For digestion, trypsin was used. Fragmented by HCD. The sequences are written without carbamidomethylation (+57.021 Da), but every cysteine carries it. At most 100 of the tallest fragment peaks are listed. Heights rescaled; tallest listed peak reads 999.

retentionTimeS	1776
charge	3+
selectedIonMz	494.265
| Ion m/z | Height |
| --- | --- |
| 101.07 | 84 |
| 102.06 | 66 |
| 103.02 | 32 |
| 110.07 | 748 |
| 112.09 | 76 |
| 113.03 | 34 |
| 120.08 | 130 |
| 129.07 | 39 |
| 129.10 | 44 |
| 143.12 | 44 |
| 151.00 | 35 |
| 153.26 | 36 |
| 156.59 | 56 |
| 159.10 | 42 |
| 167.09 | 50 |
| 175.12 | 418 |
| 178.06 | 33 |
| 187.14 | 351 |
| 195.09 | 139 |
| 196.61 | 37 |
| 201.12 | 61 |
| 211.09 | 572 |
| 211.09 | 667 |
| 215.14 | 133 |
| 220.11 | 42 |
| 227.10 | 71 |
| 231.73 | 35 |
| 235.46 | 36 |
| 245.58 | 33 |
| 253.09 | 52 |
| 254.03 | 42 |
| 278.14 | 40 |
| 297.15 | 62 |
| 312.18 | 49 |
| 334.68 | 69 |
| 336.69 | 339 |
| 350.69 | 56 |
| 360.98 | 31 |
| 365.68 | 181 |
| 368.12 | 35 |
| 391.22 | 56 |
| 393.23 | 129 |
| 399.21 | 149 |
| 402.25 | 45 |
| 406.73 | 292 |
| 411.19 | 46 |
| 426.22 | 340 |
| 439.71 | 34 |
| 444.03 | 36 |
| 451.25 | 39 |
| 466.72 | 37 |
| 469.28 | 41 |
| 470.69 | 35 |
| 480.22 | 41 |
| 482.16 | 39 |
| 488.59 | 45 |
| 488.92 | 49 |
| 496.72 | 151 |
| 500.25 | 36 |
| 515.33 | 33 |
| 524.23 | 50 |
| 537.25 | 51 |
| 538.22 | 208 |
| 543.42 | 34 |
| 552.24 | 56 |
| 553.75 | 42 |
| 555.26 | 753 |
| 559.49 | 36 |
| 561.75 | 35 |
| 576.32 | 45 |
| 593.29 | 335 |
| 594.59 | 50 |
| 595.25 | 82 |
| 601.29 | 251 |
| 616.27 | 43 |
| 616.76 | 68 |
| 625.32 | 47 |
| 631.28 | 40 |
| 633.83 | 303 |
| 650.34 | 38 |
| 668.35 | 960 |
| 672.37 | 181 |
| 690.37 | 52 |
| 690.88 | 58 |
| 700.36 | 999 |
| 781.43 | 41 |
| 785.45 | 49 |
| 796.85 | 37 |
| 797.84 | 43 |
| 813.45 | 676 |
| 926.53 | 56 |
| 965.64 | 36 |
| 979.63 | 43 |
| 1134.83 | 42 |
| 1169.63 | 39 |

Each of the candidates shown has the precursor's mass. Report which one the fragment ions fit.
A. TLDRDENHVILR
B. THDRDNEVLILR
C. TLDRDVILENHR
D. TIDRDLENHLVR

Choice C, TLDRDVILENHR. b and y ions that find a matching peak: 7 for A, 2 for B, 20 for C and 6 for D.

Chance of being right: 99%
Annotated peaks: 700.36 = b6, 668.35 = y5, 555.26 = y4, 110.07 = immonium H, 813.45 = b7, 175.12 = y1, 187.14 = a2, 426.22 = y3, 633.83 = y10^2, 601.29 = b5, 672.37 = a6, 215.14 = b2, 112.09 = immonium R-NH3, 334.68 = y5^2, 102.06 = immonium E, 690.88 = y11^2+i, 156.59 = y2^2, 350.69 = b6^2, 926.53 = b8, 391.22 = y6^2, 690.37 = y11^2, 537.25 = y4-H2O, 488.92 = parent-NH3^3+i, 785.45 = a7, 312.18 = y2, 625.32 = y10-NH3^2, 576.32 = y9^2, 488.59 = parent-NH3^3, 781.43 = y6, 278.14 = y4^2, 1169.63 = b10, 650.34 = y5-H2O, 500.25 = int. LDRD